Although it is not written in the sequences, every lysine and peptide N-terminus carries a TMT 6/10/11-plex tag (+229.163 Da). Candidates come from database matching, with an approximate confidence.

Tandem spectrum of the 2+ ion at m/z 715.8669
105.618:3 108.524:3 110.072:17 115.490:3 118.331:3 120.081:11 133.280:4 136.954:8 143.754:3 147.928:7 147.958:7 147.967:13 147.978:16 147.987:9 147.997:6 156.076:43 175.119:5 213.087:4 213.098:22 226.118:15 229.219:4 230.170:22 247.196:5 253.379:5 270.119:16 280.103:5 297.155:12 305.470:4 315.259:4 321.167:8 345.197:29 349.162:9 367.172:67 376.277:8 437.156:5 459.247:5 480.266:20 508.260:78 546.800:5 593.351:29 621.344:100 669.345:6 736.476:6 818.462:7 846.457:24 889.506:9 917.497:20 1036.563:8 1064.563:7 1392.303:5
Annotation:
156.08	y1 +H
213.10	y2 +G
270.12	y3 +G
367.17	y4 +P
345.20	b1 +D
508.26	b2 +Y
621.34	b3 +I
846.46	b5 +PQ
917.50	b6 +A
1064.56	b7 +F
349.16	y4-H2O
480.27	a2
593.35	a3
818.46	a5
1036.56	a7
226.12	int(PQ)
297.16	int(PQA)
110.07	immonium H
120.08	immonium F
230.17	tag ion
Top candidate: DYIPQAFPGGH [99%]
PTMs: only the fixed ones | Chemical formula: C64[13C]4H96N15[15N]O18 | Theoretical neutral mass: 1429.7193 Da | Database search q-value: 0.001 | Taxon: Canis lupus | Neutral mass: 1429.719 Da | Termini: one end was not made by the enzyme | Residues whose order the peaks leave open: P4-Q5

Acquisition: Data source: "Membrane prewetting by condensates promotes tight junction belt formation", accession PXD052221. The sample material stems from Canis lupus familiaris. Sample conditions: strain: MDCK-II. The enzyme used for digestion was trypsin. Mass spectrometer used: Orbitrap Fusion Lumos.